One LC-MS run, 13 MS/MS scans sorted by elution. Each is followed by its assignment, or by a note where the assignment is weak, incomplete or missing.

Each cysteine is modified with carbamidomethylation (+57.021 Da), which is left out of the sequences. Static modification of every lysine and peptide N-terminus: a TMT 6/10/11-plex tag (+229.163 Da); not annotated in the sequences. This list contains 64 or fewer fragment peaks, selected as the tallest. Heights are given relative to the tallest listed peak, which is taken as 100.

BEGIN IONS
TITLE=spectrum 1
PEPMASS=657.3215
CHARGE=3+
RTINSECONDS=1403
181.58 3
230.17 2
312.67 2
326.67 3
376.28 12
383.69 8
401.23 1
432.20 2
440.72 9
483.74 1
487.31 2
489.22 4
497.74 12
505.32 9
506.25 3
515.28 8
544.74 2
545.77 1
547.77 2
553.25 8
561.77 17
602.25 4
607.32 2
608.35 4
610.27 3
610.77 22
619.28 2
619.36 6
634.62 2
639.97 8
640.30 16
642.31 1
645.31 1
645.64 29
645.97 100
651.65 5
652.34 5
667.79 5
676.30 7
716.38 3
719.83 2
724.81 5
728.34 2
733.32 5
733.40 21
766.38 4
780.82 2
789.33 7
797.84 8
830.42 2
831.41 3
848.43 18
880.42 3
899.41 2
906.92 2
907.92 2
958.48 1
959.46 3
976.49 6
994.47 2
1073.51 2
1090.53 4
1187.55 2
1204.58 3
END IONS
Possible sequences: {"GNNHNNNQDNNEK": "99%"}
Protein: Uncharacterized protein (PF3D7_0706500, C0H4L6)
Location: 1386-1398
Observed mass: 1968.943 Da
Stretches of unproven order: G1-N2
Assigned peaks:
mz,ion
376.28,y1 +K
505.32,y2 +E
619.36,y3 +N
733.40,y4 +N
848.43,y5 +D
976.49,y6 +Q
1090.53,y7 +N
545.77,y7(2+)
1204.58,y8 +N
728.34,y10(2+) +HN
401.23,b2 +GN
515.28,b3 +N
652.34,b4 +H
326.67,b4(2+)
766.38,b5 +N
383.69,b5(2+)
880.42,b6 +N
440.72,b6(2+)
994.47,b7 +N
497.74,b7(2+)
561.77,b8(2+) +Q
619.28,b9(2+) +D
676.30,b10(2+) +N
733.32,b11(2+) +N
797.84,b12(2+) +E
487.31,y2-H2O
716.38,y4-NH3
830.42,y5-H2O
831.41,y5-NH3
958.48,y6-H2O
959.46,y6-NH3
1073.51,y7-NH3
1187.55,y8-NH3
719.83,y10-NH3(2+)
432.20,b6-NH3(2+)
489.22,b7-NH3(2+)
553.25,b8-NH3(2+)
610.27,b9-H2O(2+)
610.77,b9-NH3(2+)
667.79,b10-NH3(2+)
724.81,b11-NH3(2+)
789.33,b12-NH3(2+)
651.65,precursor-NH3(3+)
230.17,tag ion

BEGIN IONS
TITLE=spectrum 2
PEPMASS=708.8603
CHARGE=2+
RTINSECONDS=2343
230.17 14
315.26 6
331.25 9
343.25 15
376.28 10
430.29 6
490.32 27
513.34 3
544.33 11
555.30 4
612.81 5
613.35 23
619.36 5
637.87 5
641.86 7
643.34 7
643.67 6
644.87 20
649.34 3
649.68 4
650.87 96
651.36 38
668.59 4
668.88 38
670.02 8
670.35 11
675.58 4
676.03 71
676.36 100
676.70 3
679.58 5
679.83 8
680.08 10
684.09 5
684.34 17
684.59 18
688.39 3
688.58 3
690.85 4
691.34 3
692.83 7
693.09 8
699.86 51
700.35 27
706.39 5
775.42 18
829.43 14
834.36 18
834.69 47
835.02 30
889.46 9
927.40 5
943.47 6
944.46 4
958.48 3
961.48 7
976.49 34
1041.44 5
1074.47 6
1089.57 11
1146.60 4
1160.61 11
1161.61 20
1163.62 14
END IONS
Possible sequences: {"LSNS[Phospho]SENK": "98%"}
Protein: Transcription factor with AP2 domain(S) (PF3D7_0212100, O96201)
Location: 1798-1805
Observed mass: 1415.706 Da
Stretches of unproven order: none
Assigned peaks:
mz,ion
376.28,y1 +K
490.32,y2 +N
619.36,y3 +E
706.39,y4 +S
1074.47,y7 +SNS[Phospho]
343.25,b1 +L
430.29,b2 +S
544.33,b3 +N
927.40,b6 +S[Phospho]SE
1041.44,b7 +N
688.39,y4-H2O
775.42,y5-H3PO4
889.46,y6-H3PO4
976.49,y7-H3PO4
613.35,b4-H3PO4
829.43,b6-H3PO4
943.47,b7-H3PO4
315.26,a1
699.86,precursor-H2O(2+)
700.35,precursor-NH3(2+)
230.17,tag ion

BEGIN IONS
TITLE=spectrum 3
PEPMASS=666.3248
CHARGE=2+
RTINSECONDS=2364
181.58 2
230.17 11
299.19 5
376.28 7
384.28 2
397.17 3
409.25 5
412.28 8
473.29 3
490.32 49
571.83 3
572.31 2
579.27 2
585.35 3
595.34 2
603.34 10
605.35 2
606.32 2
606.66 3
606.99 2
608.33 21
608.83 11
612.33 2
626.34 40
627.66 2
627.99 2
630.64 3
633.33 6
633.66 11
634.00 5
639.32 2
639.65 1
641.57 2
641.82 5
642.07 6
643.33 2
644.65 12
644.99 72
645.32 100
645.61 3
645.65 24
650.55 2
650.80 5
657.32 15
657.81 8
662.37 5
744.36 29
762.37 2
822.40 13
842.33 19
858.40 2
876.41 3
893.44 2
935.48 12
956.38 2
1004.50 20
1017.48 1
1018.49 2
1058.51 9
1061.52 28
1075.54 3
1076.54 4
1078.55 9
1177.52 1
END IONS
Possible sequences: {"S[Phospho]ICGDNK": "99%"}
Protein: Uncharacterized protein (PF3D7_1019100, Q8IJL1)
Location: 57-63
Observed mass: 1330.635 Da
Stretches of unproven order: none
Assigned peaks:
mz,ion
376.28,y1 +K
490.32,y2 +N
605.35,y3 +D
662.37,y4 +G
822.40,y5 +C
935.48,y6 +I
397.17,b1 +S[Phospho]
842.33,b5
956.38,b6 +N
473.29,y2-NH3
412.28,b2-H3PO4
572.31,b3-H3PO4
744.36,b5-H3PO4
858.40,b6-H3PO4
657.32,precursor-H2O(2+)
657.81,precursor-NH3(2+)
230.17,tag ion

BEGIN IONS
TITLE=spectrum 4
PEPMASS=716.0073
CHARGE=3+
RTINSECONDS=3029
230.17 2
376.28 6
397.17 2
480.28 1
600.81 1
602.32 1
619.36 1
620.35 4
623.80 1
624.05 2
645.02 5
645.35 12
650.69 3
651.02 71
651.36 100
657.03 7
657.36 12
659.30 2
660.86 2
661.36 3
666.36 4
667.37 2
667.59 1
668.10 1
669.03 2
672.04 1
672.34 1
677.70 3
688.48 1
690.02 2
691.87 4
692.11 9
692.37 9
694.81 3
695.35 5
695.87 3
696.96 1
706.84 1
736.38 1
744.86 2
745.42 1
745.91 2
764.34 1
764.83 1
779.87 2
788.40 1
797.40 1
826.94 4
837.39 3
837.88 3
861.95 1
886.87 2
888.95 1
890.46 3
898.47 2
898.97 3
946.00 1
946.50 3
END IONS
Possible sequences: {"S[Phospho]YVS[Phospho]NKNDEDK": "80%", "SY[Phospho]VS[Phospho]NKNDEDK": "5%"}
Protein: Transcription elongation factor SPT6, putative (PF3D7_1406200, Q8IM32)
Location: 1820-1830
Observed mass: 2145.000 Da
Assigned peaks for the leading candidate:
mz,ion
376.28,y1 +K
620.35,y3 +ED
660.86,y7(2+)
397.17,b1 +S[Phospho]
659.30,b3 +YV
230.17,tag ion

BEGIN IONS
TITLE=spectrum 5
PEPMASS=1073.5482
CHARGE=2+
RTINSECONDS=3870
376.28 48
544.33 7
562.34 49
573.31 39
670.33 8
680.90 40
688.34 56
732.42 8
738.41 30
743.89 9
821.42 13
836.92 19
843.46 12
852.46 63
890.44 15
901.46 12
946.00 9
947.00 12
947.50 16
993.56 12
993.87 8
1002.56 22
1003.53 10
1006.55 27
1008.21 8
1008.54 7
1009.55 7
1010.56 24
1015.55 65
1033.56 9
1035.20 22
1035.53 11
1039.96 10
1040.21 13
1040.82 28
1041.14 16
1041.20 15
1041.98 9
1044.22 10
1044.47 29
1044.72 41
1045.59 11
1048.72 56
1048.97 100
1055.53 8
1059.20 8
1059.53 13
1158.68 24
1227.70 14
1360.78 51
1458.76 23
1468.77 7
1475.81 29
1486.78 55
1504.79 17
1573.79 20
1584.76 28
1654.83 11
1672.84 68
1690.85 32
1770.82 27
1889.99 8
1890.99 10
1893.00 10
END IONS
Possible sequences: {"DIDDKIS[Phospho]SGDADK": "98%"}
Protein: Protein phosphatase PPM4, putative (PF3D7_1249300, Q8I4U1)
Location: 56-68
Observed mass: 2145.082 Da
Stretches of unproven order: I2-D3, S8-D10, A11-D12
Assigned peaks:
mz,ion
376.28,y1 +K
562.34,y3 +AD
821.42,y6 +SGD
1458.76,y9 +KIS[Phospho]
1573.79,y10 +D
901.46,y12(2+) +ID
573.31,b3 +DID
688.34,b4 +D
1045.59,b5 +K
1158.68,b6 +I
1584.76,b10
1770.82,b12 +AD
544.33,y3-H2O
890.44,y7-H3PO4
1003.53,y8-H3PO4
1360.78,y9-H3PO4
680.90,y9-H3PO4(2+)
1475.81,y10-H3PO4
738.41,y10-H3PO4(2+)
852.46,y12-H3PO4(2+)
670.33,b4-H2O
1227.70,b7-H3PO4
1486.78,b10-H3PO4
743.89,b10-H3PO4(2+)
1672.84,b12-H3PO4
836.92,b12-H3PO4(2+)

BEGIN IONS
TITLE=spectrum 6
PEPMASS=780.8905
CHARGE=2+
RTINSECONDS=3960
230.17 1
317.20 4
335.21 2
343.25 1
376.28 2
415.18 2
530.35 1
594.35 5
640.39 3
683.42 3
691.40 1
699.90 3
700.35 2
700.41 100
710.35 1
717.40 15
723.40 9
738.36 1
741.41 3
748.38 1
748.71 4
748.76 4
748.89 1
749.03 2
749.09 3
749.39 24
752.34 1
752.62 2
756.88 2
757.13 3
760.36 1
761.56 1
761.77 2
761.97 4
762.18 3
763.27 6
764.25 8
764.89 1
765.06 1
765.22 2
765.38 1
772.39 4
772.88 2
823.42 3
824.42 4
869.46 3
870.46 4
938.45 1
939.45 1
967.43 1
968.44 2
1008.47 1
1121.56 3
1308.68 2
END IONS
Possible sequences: {"LIS[Phospho]DNDM[Oxidation]AK": "90%"}
Protein: Uncharacterized protein (PF3D7_0416900, C0H4A9)
Location: 1600-1608
Observed mass: 1559.766 Da
Stretches of unproven order: I2-S3, N5-D6, M7-A8
Assigned peaks:
mz,ion
376.28,y1 +K
594.35,y3 +M[Oxidation]A
823.42,y5 +ND
938.45,y6 +D
343.25,b1 +L
738.36,b4 +IS[Phospho]D
967.43,b6 +ND
530.35,y3-CH4SO
640.39,b4-H3PO4
869.46,b6-H3PO4
748.89,precursor-CH4SO(2+)
230.17,tag ion
939.45,y6 iso1

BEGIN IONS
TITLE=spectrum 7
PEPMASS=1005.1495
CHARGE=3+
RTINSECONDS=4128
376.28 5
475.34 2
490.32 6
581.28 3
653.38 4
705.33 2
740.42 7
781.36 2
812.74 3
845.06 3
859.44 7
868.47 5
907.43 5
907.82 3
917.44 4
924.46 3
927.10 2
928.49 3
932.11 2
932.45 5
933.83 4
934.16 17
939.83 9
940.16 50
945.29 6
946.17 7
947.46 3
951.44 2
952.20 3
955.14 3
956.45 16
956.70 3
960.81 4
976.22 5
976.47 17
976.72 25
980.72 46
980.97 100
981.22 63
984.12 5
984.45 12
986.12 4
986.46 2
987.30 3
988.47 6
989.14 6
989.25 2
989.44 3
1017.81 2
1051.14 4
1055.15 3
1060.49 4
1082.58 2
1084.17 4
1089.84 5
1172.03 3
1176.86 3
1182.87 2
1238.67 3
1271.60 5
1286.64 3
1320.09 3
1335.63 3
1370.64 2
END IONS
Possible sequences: {"DGHQYNNNVHS[Phospho]TVGVNNS[Phospho]LVVK": "45%", "DGHQYNNNVHST[Phospho]VGVNNS[Phospho]LVVK": "15%", "another sequence or form": "40%"}
Observed mass: 3012.427 Da
Assigned peaks for the leading candidate:
mz,ion
376.28,y1 +K
475.34,y2 +V
1082.58,y7
1238.67,y9 +GV
1271.60,b9
917.44,b15-H3PO4(2+)

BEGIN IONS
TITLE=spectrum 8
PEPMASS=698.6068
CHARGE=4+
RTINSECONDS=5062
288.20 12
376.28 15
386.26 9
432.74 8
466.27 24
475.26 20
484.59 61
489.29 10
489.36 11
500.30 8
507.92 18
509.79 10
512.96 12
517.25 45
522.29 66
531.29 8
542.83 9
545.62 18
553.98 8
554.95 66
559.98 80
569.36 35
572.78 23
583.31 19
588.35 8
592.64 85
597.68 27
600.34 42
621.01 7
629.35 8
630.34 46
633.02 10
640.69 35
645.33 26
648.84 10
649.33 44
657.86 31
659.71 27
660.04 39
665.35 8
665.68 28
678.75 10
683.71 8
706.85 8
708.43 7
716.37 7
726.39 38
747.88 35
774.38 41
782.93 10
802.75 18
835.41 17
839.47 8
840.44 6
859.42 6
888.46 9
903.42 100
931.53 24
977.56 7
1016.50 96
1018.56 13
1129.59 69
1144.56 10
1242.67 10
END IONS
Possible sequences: {"NLS[Phospho]KNSDDHLLIEENNELR": "70%", "NLSKNS[Phospho]DDHLLIEENNELR": "25%"}
Protein: Trophozoite exported protein 1 (TEX1, Q6LFN2)
Location: 1027-1045
Observed mass: 2790.398 Da
Assigned peaks for the leading candidate:
mz,ion
288.20,y2 +LR
531.29,y4 +NE
645.33,y5 +N
774.38,y6 +E
903.42,y7 +E
1016.50,y8 +I
1129.59,y9 +L
1242.67,y10 +L
747.88,y12(2+) +DH
649.33,b7(2+)
706.85,b8(2+) +D
517.25,b9(3+) +H
554.95,b10(3+) +L
888.46,b11(2+) +L
592.64,b11(3+)
630.34,b12(3+) +I
716.37,b14(3+) +EE
835.41,b17(3+) +NNE
542.83,b6-H3PO4(2+)
583.31,b6-NH3(2+)
600.34,b7-H3PO4(2+)
657.86,b8-H3PO4(2+)
726.39,b9-H3PO4(2+)
782.93,b10-H3PO4(2+)
839.47,b11-H3PO4(2+)

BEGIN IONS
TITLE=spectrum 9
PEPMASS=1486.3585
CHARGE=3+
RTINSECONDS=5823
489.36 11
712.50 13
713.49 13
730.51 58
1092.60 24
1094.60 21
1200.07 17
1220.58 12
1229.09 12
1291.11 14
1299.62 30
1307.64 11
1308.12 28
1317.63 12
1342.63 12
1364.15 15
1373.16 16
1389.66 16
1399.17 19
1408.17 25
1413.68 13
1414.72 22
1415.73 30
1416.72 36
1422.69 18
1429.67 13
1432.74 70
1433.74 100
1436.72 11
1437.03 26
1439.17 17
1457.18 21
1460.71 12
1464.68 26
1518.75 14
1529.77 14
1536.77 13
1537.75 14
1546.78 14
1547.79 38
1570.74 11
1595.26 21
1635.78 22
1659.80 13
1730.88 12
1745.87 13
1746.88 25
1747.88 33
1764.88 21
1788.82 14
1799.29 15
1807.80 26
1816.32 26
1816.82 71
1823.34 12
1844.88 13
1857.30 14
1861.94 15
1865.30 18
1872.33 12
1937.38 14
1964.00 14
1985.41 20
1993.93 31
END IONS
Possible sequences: {"ARIFS[Phospho]EEENTEVESAENNHTNSLNPNESCDQIIK": "35%", "ARIFSEEENT[Phospho]EVESAENNHTNSLNPNESCDQIIK": "10%", "ARIFSEEENTEVESAENNHTNS[Phospho]LNPNESCDQIIK": "5%", "ARIFSEEENTEVES[Phospho]AENNHTNSLNPNESCDQIIK": "5%", "another sequence or form": "45%"}
Observed mass: 4456.054 Da
Assigned peaks for the leading candidate:
mz,ion
489.36,y2 +IK
730.51,y4 +QI
1092.60,y7 +SCD
1432.74,y10 +PNE
1546.78,y11 +N
1307.64,y21(2+)
712.50,y4-H2O
713.49,y4-NH3
1414.72,y10-H2O
1529.77,y11-NH3
1745.87,b13-H3PO4
1415.73,y10-H2O iso1
1416.72,y10-H2O iso2
1433.74,y10 iso1
1746.88,b13-H3PO4 iso1
1747.88,b13-H3PO4 iso2

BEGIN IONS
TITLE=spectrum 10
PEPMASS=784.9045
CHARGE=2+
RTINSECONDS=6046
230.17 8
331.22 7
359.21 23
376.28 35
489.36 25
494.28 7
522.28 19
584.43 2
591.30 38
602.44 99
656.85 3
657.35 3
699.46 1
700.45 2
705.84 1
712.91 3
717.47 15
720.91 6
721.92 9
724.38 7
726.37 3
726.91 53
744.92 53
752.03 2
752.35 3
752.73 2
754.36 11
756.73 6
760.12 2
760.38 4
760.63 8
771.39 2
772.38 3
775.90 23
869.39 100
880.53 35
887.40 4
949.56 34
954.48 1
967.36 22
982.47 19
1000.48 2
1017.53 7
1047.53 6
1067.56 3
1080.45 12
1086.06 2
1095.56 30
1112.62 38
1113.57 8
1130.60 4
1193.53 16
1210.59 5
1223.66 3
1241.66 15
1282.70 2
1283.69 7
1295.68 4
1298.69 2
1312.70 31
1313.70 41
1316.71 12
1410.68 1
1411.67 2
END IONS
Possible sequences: {"EYS[Phospho]YDILK": "99%"}
Protein: Bromodomain protein, putative (PF3D7_1475600, Q8IK82)
Location: 341-348
Observed mass: 1567.794 Da
Stretches of unproven order: none
Assigned peaks:
mz,ion
376.28,y1 +K
489.36,y2 +L
602.44,y3 +I
717.47,y4 +D
880.53,y5 +Y
1047.53,y6 +S[Phospho]
1210.59,y7 +Y
359.21,b1 +E
522.28,b2 +Y
967.36,b5 +S[Phospho]YD
1080.45,b6 +I
1193.53,b7 +L
584.43,y3-H2O
699.46,y4-H2O
700.45,y4-NH3
949.56,y6-H3PO4
1112.62,y7-H3PO4
591.30,b3-H3PO4
754.36,b4-H3PO4
869.39,b5-H3PO4
982.47,b6-H3PO4
1095.56,b7-H3PO4
331.22,a1
494.28,a2
775.90,precursor-H2O(2+)
230.17,tag ion

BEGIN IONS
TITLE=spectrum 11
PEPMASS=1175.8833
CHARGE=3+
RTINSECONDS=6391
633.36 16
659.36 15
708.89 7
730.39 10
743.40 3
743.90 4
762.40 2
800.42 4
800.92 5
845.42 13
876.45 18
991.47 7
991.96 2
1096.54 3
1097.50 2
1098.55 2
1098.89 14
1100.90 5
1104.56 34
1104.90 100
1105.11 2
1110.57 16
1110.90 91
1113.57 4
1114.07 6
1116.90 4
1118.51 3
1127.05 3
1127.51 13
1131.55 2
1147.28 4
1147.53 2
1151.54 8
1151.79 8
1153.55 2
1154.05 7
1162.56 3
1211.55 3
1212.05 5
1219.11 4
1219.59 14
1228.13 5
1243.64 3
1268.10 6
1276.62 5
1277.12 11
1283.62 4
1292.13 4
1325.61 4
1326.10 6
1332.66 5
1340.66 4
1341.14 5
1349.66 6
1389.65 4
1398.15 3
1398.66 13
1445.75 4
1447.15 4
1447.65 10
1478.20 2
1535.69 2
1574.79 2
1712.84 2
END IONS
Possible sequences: {"QVSADDKDVS[Phospho]NS[Phospho]SELLDLDNEPCK": "55%", "QVSADDKDVS[Phospho]NSS[Phospho]ELLDLDNEPCK": "45%"}
Protein: Exported lipase 2 (PF3D7_1001600, Q8IK20)
Location: 651-674
Observed mass: 3524.628 Da
Assigned peaks for the leading candidate:
mz,ion
633.36,y3 +PCK
762.40,y4 +E
876.45,y5 +N
991.47,y6 +D
1104.56,y7 +L
1219.59,y8 +D
1332.66,y9 +L
1445.75,y10 +L
1574.79,y11 +E
730.39,b5
845.42,b6 +D
659.36,b8(2+) +KD
708.89,b9(2+) +V
1097.50,b15(2+)
1211.55,b17(2+) +LD
1325.61,b19(2+) +LD
1447.15,b21(2+) +NE
1292.13,y18-H3PO4(2+)
743.40,b10-H3PO4(2+)
800.42,b11-H3PO4(2+)
991.96,b14-H3PO4(2+)
1162.56,b17-H3PO4(2+)
1276.62,b19-H3PO4(2+)
1398.15,b21-H3PO4(2+)
743.90,b10-H3PO4(2+) iso1
800.92,b11-H3PO4(2+) iso1
1212.05,b17(2+) iso1
1277.12,b19-H3PO4(2+) iso1
1326.10,b19(2+) iso1
1447.65,b21(2+) iso1

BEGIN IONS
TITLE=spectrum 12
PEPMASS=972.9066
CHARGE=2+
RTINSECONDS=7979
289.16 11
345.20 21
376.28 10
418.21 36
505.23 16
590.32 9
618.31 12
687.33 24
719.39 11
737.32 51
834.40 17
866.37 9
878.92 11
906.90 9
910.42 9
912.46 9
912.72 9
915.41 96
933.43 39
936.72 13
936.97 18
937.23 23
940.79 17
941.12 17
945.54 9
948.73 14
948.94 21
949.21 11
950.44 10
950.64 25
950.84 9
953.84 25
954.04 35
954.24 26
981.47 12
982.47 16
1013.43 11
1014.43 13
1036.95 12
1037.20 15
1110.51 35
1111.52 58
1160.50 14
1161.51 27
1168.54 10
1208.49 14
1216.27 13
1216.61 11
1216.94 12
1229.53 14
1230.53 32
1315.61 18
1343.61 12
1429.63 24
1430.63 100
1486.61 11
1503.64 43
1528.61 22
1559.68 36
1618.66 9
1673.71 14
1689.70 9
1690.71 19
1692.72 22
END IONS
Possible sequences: {"DCIS[Phospho]FFEGFDENR": "99%"}
Protein: Inner membrane complex protein (PF3D7_1345600, A0A5K1K8Y1)
Location: 291-303
Observed mass: 1943.799 Da
Stretches of unproven order: G8-D10, N12-R13
Assigned peaks:
mz,ion
289.16,y2 +NR
418.21,y3 +E
737.32,y6 +GFD
866.37,y7 +E
1013.43,y8 +F
1160.50,y9 +F
345.20,b1 +D
505.23,b2 +C
618.31,b3 +I
1208.49,b7
1229.53,y10-H3PO4
687.33,b4-H3PO4
834.40,b5-H3PO4
981.47,b6-H3PO4
1110.51,b7-H3PO4
1429.63,b10-H3PO4
590.32,a3
1014.43,y8 iso1

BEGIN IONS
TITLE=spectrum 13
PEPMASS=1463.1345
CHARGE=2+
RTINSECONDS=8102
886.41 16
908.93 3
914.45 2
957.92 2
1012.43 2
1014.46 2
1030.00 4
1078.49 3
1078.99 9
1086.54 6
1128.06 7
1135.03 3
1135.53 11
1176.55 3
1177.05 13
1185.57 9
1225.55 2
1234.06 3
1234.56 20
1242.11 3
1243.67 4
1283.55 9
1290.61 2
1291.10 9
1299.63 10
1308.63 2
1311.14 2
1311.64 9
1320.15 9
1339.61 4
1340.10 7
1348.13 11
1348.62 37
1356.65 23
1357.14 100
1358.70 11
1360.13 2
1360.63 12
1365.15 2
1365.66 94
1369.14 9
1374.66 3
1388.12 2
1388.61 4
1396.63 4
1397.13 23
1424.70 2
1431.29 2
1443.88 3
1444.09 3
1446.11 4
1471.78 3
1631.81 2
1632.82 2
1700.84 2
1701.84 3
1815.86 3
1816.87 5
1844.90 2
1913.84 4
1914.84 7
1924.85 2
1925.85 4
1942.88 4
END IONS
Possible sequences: {"YNTYDKDICS[Phospho]DIELT[Phospho]DIDN": "99%"}
Protein: Uncharacterized protein (PF3D7_1328300, Q8IE43)
Location: 314-332
Observed mass: 2924.254 Da
Stretches of unproven order: Y1-D5, S10-D11, I12-E13, T15-N19
Assigned peaks:
mz,ion
1012.43,y8
886.41,b5
1243.67,b6 +K
1358.70,b7 +D
1471.78,b8 +I
1631.81,b9 +C
1913.84,b11 +S[Phospho]D
1078.49,b13(2+) +IE
1135.03,b14(2+) +L
914.45,y8-H3PO4
1700.84,b10-H3PO4
1815.86,b11-H3PO4
1176.55,b15-H3PO4(2+)
1234.06,b16-H3PO4(2+)
1290.61,b17-H3PO4(2+)
1388.61,b18-NH3(2+)
1632.82,b9 iso1
1701.84,b10-H3PO4 iso1
1816.87,b11-H3PO4 iso1
1914.84,b11 iso1

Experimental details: Taxonomy: Plasmodium falciparum 3D7. The study examines the role of the calcium-dependent phosphatase PP7 in asexual blood-stage Plasmodium falciparum using a rapamycin-inducible DiCre gene disruption line. Schizonts from vehicle (DMSO) and rapamycin-treated PP7-HA:loxP parasites (five replicates each) were pooled into one TMT10plex set for phosphoproteomics, so each run mixes both conditions. Conditions of this sample: strain: 3D7 DiCre PP7-HA:loxP; material: schizonts (saponin-lysed parasite pellet); medium: RPMI 1640 with Albumax II in human erythrocytes; extract: SMOAC phosphopeptide enrichment, basic reversed-phase fractionation; tmt channels: vehicle (DMSO) vs rapamycin-induced PP7 disruption, 5 each; fraction: fraction 4. The protease here was trypsin. Which instrument and fragmentation? Orbitrap Eclipse and CID.